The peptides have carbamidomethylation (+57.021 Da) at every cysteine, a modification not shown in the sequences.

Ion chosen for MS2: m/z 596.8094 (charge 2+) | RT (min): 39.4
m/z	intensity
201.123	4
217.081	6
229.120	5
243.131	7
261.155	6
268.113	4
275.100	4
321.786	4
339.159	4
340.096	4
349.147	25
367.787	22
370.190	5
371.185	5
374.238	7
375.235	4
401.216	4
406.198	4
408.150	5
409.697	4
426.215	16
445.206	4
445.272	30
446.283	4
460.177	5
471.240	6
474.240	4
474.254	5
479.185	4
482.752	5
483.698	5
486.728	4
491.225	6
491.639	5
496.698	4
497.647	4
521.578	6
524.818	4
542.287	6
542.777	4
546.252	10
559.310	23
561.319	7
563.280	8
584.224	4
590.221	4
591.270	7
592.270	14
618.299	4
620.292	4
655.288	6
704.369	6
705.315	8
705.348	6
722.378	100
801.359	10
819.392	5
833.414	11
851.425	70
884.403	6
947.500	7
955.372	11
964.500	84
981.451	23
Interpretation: EVLEYNAIGGK, probability 99%
Calculated monoisotopic mass: 1191.6136 Da | Matched intensity: 62% | Cleavages seen: 7 of 10 | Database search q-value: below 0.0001 | From protein: Farnesyl pyrophosphate synthase (FDPS, Q8WMY2) | Position in protein: 47-57 | Observed mass: 1191.604 Da | Stretches of unproven order: E1-V2, G9-K11
Fragment ions:
- 722.378: y7
- 964.500: y9
- 851.425: y8
- 445.272: y5
- 349.147: internal YNA
- 559.310: y6
- 426.215: y8 2+
- 833.414: y8-H2O
- 801.359: b7-H2O
- 947.500: y9-NH3
- 243.131: internal LE
- 374.238: y4
- 542.287: y6-NH3
- 261.155: y3
- 471.240: b4
- 705.348: y7-NH3
- 482.752: y9 2+
- 229.120: b2
- 819.392: b7
- 474.240: y9-NH3 2+
- 201.123: a2

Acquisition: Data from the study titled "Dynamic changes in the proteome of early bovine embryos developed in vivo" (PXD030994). Source species: Bos taurus. Embryo pools lysed, reduced, alkylated and Trypsin/LysC digested with PreOmics iST kit; one embryo-equivalent (~300 ng) on Aurora C18 nanoLC column, 120 min gradient, timsTOF Pro DDA-PASEF; spectral counting quantification. Sample details: strain: Holstein (donor dams); material: pooled embryos; setting: developed in vivo; time: blastocyst. The proteins underwent trypsin digestion. Instrument of acquisition: timsTOF Pro.